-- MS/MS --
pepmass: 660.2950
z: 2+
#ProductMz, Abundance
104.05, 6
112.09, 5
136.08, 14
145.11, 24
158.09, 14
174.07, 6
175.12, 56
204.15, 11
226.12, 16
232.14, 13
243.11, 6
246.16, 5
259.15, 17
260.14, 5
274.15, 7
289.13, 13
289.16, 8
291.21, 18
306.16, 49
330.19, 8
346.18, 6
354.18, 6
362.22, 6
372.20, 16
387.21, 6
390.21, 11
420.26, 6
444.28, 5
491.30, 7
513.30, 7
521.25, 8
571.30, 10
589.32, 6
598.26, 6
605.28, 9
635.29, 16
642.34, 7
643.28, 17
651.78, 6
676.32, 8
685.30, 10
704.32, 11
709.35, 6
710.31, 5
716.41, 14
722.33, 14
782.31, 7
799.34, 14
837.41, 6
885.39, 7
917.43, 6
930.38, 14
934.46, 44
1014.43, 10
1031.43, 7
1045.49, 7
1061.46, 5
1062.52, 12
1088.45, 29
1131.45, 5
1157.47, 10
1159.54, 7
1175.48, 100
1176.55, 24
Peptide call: (+144.10)-SGTMNSYEMR (firm)
Modifications: an iTRAQ 4-plex tag on the N-terminus
Formula: C50[13C]3H86N15[15N]O19S2
Theoretical neutral mass: 1318.5768 Da
Precursor error: -1.0 ppm
Bond coverage: 9 of 9
Source protein: Calpain-2 catalytic subunit (Capn2, O08529)
Residues: 619-628
Organism: Mus musculus
Precursor neutral mass: 1318.575 Da
Residues the ladder does not order: none
Peak annotations: 175.12: y1; 306.16: y2; 598.26: y4; 685.30: y5; 799.34: y6; 930.38: y7; 1031.43: y8; 1088.45: y9; 232.14: b1; 289.16: b2; 390.21: b3; 521.25: b4; 635.29: b5; 722.33: b6; 885.39: b7; 1014.43: b8; 158.09: y1-NH3; 289.13: y2-NH3; 782.31: y6-NH3; 372.20: b3-H2O; 704.32: b6-H2O; 204.15: a1; 362.22: a3; 651.78: p-NH3++; 104.05: M immonium; 112.09: R-NH3 immonium; 136.08: Y immonium; 145.11: intact tag

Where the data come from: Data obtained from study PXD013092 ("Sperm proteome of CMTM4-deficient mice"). The sample analysed here came from Mus musculus. The sample: material: sperm; itraq mix: Cmtm4 knockout and wild type. Protease for the digest: trypsin. Note that the instrument was Q Exactive.